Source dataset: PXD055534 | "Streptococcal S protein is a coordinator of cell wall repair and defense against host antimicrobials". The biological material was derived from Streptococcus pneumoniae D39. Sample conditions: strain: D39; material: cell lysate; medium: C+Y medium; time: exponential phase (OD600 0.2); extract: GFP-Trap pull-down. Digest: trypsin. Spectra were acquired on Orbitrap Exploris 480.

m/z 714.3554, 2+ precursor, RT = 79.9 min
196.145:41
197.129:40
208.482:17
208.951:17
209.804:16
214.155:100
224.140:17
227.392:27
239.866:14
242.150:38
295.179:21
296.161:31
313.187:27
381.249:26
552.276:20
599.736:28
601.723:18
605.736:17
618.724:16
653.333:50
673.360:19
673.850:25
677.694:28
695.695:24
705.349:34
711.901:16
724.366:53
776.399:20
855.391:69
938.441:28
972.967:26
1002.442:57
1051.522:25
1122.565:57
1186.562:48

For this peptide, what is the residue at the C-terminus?
That is lysine (K).

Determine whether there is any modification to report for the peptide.
Yes. Present: oxidation on M5.

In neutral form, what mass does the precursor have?
The expression (m/z − 1.00728) × 2 evaluates to 1426.696 Da.

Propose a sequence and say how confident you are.
QIAIM[+15.9949]MATYNGAK
ID confidence: 95%

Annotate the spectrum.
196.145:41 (unassigned)
197.129:40 (unassigned)
208.482:17 (unassigned)
208.951:17 (unassigned)
209.804:16 (unassigned)
214.155:100 (a2)
224.140:17 (b2-H2O)
227.392:27 (unassigned)
239.866:14 (unassigned)
242.150:38 (b2)
295.179:21 (b3-H2O)
296.161:31 (b3-NH3)
313.187:27 (b3)
381.249:26 (unassigned)
552.276:20 (y5)
599.736:28 (unassigned)
601.723:18 (unassigned)
605.736:17 (unassigned)
618.724:16 (unassigned)
653.333:50 (y6)
673.360:19 (unassigned)
673.850:25 (unassigned)
677.694:28 (unassigned)
695.695:24 (unassigned)
705.349:34 (prec-H2O^2)
711.901:16 (unassigned)
724.366:53 (y7)
776.399:20 (unassigned)
855.391:69 (y8)
938.441:28 (y9-CH4SO)
972.967:26 (unassigned)
1002.442:57 (y9)
1051.522:25 (y10-CH4SO)
1122.565:57 (y11-CH4SO)
1186.562:48 (y11)

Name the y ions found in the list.
y5, y6, y7, y8, y9 and y11.

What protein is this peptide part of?
Glycosyl transferase, group 2 family protein (cps2F, A0A0H2ZPF7), residues 5 to 17.